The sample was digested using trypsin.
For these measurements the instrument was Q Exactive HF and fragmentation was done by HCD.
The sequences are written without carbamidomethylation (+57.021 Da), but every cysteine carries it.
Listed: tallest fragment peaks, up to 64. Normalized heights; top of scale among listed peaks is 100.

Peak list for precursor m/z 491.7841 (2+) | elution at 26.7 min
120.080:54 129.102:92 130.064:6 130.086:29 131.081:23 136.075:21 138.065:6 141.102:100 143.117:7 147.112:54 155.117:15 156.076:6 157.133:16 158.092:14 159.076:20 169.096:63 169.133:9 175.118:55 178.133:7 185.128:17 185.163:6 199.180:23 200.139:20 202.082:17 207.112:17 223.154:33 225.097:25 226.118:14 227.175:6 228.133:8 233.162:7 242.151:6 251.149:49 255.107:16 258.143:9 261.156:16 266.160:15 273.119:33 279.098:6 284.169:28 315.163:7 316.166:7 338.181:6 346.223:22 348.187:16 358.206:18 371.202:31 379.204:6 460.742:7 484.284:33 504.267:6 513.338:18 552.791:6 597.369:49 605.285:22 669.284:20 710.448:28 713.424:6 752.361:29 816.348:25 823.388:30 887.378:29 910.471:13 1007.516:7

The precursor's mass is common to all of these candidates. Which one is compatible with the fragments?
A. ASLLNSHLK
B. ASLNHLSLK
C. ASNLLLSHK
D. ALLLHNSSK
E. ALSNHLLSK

Answer: C (ASNLLLSHK).

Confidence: 99%
Interpreted peaks:
129.102  y1-H2O
130.086  y1-NH3
131.081  a2
147.112  y1
159.076  b2
255.107  b3-H2O
266.160  y2-H2O
273.119  b3
284.169  y2
315.163  int. SNL
338.181  int. LSH
371.202  y3
484.284  y4
597.369  y5
710.448  y6